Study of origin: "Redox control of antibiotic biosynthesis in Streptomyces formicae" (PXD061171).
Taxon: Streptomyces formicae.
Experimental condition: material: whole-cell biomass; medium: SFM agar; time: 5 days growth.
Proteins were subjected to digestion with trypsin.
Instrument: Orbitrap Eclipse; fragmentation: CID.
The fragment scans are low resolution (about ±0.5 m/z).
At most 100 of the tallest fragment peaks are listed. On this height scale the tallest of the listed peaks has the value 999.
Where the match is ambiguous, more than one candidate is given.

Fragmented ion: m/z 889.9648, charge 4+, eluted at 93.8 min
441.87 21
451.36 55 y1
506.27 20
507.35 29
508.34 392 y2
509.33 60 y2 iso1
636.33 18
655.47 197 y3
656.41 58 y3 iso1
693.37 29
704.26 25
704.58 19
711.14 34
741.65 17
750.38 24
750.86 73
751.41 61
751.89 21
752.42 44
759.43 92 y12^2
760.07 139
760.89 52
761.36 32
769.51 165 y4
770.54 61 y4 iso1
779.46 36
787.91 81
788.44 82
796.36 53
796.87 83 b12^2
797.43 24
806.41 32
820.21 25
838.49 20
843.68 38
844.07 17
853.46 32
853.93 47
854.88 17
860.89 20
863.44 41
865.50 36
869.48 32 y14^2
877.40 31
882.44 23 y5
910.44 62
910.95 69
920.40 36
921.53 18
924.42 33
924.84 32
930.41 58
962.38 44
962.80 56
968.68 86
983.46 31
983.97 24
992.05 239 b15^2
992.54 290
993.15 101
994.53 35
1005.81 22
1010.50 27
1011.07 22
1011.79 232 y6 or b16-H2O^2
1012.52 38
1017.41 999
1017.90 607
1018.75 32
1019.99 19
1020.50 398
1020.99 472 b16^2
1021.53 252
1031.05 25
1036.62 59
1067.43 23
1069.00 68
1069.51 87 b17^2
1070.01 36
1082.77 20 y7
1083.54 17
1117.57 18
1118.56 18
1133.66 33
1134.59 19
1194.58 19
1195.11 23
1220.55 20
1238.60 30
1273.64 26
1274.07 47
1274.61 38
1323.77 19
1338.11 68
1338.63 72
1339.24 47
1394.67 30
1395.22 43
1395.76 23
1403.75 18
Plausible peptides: {"[TMTpro]-AFDLGVTHFDLANNYGPPPGSAELNFGK[TMTpro]": 0.99}
Order taken from the database: A1-A12, P18-S21, A22-E23